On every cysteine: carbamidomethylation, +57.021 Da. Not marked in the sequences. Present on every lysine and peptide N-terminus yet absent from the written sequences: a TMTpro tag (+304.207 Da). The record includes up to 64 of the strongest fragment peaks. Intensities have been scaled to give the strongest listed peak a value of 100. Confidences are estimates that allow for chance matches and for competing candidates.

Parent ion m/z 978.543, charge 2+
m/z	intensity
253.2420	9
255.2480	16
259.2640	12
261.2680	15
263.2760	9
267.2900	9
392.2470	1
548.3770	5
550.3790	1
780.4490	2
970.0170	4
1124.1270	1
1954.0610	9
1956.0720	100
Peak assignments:
392.2470	b1
548.3770	y2
780.4490	y4
970.0170	precursor-NH3^2+
1956.0720	precursor
Proposed sequence: SQQLDSNVTMPK
Probability correct: 0.90
Not ruled out: none found
Modified residues: only the fixed ones; Molecular formula: C71[13C]14H144N18[15N]4O27S; Monoisotopic mass: 1955.0643 Da; Matched intensity: 58%; Bond coverage: 3 of 11; Species: Cricetulus griseus; Observed mass: 1955.071 Da

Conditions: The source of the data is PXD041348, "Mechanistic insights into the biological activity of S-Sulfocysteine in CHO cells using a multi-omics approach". In terms of species, the sample is from Cricetulus griseus. Experimental condition: run type: fraction series; strain: CHO-K1 GS; material: cells; extract: tryptic peptides, high pH reversed-phase fraction; fraction: fraction 3. The digesting enzyme was trypsin. MS/MS acquired on timsTOF Pro.